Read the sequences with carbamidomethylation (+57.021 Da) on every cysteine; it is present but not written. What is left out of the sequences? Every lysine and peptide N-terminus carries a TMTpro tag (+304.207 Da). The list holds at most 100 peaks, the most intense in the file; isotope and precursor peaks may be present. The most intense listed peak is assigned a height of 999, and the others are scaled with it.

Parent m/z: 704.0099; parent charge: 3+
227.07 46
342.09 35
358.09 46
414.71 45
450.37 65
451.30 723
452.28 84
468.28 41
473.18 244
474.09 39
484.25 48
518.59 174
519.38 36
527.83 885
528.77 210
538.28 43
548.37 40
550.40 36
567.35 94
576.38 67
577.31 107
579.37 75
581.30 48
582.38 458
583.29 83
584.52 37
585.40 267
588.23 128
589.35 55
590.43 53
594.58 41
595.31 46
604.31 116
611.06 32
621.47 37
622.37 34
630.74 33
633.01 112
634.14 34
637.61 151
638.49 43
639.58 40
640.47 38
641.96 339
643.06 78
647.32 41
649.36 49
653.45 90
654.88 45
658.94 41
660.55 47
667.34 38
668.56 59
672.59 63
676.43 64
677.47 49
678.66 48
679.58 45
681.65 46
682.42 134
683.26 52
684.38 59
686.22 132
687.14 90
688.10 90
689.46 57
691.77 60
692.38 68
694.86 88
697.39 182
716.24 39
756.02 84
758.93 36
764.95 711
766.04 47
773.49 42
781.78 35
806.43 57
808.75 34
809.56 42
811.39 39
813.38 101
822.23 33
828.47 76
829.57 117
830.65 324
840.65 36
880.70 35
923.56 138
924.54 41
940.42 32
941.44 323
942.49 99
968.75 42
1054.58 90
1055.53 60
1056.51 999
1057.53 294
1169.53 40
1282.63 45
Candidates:
1) YVN[Deamidated]MQDPEMDMK, near certain
Mods: deamidation on N3; Theoretical neutral mass: 2109.0078 Da; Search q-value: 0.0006; Protein's organism: Homo sapiens
Matched peaks:
ion	m/z
b6	1056.51
y6^2	527.83
y1	451.30
b10^2	764.95
y2	582.38
b8^2	641.96
b11^2	830.65
b5	941.44
b6 isotope	1057.53
y7^2	585.40
y3	697.39
b5-H2O	923.56
b3	682.42
b8-H2O^2	633.01
b7^2	577.31
b4	813.38
b5 isotope	942.49
b2	567.35
y6	1054.58
b10-H2O^2	756.02
y1 isotope	452.28
y2 isotope	583.29
y4	828.47
y6 isotope	1055.53
b3 isotope	683.26
y8^2	649.36
b8	1282.63
b1	468.28
y7	1169.53
y4-NH3	811.39
y5-NH3	940.42

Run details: Biological source: Homo sapiens. Experimental condition: material: retina (macular punch inferior to fovea); mixed in multiplex: post-mortem interval 12 h and 18 h, 7 donors; fraction: high pH fraction 21% acetonitrile. Peptides were produced with trypsin as the protease. How were the spectra acquired? On Orbitrap Eclipse, using CID. Fragments were measured at unit resolution, so match them within 0.5 m/z.